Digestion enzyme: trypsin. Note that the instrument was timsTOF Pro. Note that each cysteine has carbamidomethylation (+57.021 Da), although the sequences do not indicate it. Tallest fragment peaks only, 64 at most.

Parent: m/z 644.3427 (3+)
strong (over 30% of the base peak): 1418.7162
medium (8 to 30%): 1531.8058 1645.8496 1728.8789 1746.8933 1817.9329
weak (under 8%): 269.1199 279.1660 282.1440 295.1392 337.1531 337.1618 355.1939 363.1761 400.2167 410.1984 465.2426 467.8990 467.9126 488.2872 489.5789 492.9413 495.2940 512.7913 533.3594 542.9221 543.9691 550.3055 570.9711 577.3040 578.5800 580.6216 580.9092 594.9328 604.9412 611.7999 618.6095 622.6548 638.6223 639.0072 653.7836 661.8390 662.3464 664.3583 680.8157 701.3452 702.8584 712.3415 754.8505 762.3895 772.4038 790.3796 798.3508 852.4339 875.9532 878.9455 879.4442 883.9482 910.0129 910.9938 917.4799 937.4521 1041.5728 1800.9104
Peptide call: IATNLPVREPQCLTYR (prob. 0.99)
Molecular formula: C84H139N25O25S
Monoisotopic mass: 1930.0095 Da
Precursor mass error: -1.7 ppm
Share of listed intensity explained: 68%
Source protein: Alpha-2-macroglobulin-like (LOC109108327, A0A8C1N7A8)
Location: 686-701
Fragment assignments: 400.2167 = b4; 495.2940 = b5-H2O; 611.7999 = y9++; 701.3452 = y11-NH3++; 712.3415 = y5; 878.9455 = b15++; 879.4442 = b15++ 13C; 937.4521 = y7; 1418.7162 = y11; 1531.8058 = y12; 1645.8496 = y13; 1728.8789 = y14-H2O; 1746.8933 = y14; 1800.9104 = y15-NH3; 1817.9329 = y15